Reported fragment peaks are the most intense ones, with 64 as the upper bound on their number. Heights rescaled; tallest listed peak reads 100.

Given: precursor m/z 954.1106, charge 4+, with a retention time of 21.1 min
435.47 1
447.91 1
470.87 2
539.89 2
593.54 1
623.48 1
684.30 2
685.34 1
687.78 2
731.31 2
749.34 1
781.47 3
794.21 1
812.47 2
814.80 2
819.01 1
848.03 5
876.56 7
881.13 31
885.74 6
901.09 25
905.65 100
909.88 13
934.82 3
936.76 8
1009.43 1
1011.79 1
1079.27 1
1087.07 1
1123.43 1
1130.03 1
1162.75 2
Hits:
#1 (+229.16)-LIHGEDS(+79.97)DS(+79.97)EGEEEGRGSSGC(+57.02)S(+79.97)EAGGAGHEEGR (confidence 15%)
#2 (+229.16)-LIHGEDS(+79.97)DS(+79.97)EGEEEGRGSS(+79.97)GC(+57.02)SEAGGAGHEEGR (confidence 10%)
#3 (+229.16)-LIHGEDS(+79.97)DS(+79.97)EGEEEGRGS(+79.97)SGC(+57.02)SEAGGAGHEEGR (confidence 10%)
#4 (+229.16)-LIHGEDS(+79.97)DSEGEEEGRGS(+79.97)S(+79.97)GC(+57.02)SEAGGAGHEEGR (confidence 10%)
#5 something unlisted (confidence 55%)
These differ only in where the modification sits.
Neutral mass: 3812.413 Da
Marked peaks for the leading candidate: 684.30 -> y6, 876.56 -> b6-H2O, 909.88 -> b14-H3PO4²⁺ or b22-H2O³⁺, 685.34 -> y6 M+1

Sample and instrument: The biological material was derived from Homo sapiens. The study asks which protein expression and phosphorylation changes follow microtubule depolymerization by vincristine in G1-phase primary acute lymphoblastic leukemia cells. Elutriated G1 cells were treated with vehicle or vincristine for 12 h, with or without palbociclib pretreatment to block death induction, in biological triplicate and measured by TMT-multiplexed phosphoproteomics and total proteomics. The digest was prepared with trypsin. Instrument | Orbitrap Fusion Lumos. Fragment m/z values are accurate only to about 0.5.